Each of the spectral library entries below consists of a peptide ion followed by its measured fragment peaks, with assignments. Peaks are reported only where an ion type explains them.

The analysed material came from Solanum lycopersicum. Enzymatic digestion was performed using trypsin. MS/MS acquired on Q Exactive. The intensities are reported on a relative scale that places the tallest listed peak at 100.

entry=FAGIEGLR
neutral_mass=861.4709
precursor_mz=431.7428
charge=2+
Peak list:
* 120.081 = 100.00 imm F
* 644.374 = 48.32 y6
* 191.118 = 28.98 a2
* 715.409 = 22.33 y7
* 175.119 = 13.29 y1
* 219.113 = 12.98 b2
* 345.225 = 12.39 y3
* 474.269 = 11.02 y4
* 158.093 = 8.73 y1-NH3
* 276.134 = 6.34 b3
* 143.118 = 6.34 internal GI-CO
* 171.113 = 2.62 internal GI
* 587.354 = 2.50 y5
* 328.198 = 2.15 y3-NH3
* 271.176 = 1.85 y2-NH3
END
Estimated probability: 99%

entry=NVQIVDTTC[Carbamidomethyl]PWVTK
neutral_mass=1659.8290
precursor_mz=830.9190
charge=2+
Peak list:
* 342.178 = 100.00 b3
* 1206.584 = 92.01 y10
* 186.124 = 72.62 a2
* 214.119 = 58.33 b2
* 630.361 = 57.84 y5
* 1107.513 = 57.13 y9
* 129.102 = 51.40 y1-H2O
* 1319.667 = 49.25 y11
* 455.264 = 33.88 b4
* 790.393 = 18.46 y6
* 130.086 = 15.02 y1-NH3
* 214.155 = 14.79 internal QI-CO
* 147.113 = 14.71 y1
* 242.149 = 14.59 internal QI
* 248.161 = 13.72 y2
* 992.493 = 11.11 y8
* 230.151 = 9.31 y2-H2O
END
Estimated probability: 99%